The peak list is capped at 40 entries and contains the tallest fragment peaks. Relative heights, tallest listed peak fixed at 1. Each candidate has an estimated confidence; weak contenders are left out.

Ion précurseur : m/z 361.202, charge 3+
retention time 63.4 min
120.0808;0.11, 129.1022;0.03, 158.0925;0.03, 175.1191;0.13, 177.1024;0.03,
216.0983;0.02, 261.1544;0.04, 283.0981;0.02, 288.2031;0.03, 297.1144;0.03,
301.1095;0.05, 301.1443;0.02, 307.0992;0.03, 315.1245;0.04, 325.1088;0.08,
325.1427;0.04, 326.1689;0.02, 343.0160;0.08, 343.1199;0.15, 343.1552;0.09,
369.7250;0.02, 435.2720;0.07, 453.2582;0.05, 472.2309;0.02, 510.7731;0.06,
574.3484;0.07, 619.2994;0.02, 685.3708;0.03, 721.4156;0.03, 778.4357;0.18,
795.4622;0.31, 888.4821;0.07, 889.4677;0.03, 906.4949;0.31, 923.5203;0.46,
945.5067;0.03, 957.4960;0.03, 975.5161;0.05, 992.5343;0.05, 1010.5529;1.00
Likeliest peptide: ASQGFRFLR [confident, 99%]
Theoretical neutral mass: 1080.5829 Da
Bond coverage: 7 of 8
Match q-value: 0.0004
Source protein: E3 ubiquitin-protein ligase MARCHF7 (MARCHF7, Q9H992)
Location: 344-352
Protein's organism: Homo sapiens
Order not fixed by the main ion series: F5-R6
Matched peaks: 175.1191 [y1] | 288.2031 [y2] | 435.2720 [y3] | 369.7250 [y5 2+] | 795.4622 [y6] | 923.5203 [y7] | 1010.5529 [y8] | 158.0925 [y1-NH3] | 574.3484 [y4-NH3] | 721.4156 [y5-NH3] | 778.4357 [y6-NH3] | 906.4949 [y7-NH3] | 992.5343 [y8-H2O] | 889.4677 [b8-H2O] | 216.0983 [internal SQ] | 120.0808 [imm F]

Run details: Organism: Homo sapiens. Experimental condition: material: primary tumor tissue (colon); clinical group: colorectal adenocarcinoma; extract: HLA class I peptides (W6/32 immunoprecipitation). Peptides analyzed as is, no protease digest. Acquisition was done on Orbitrap Ascend.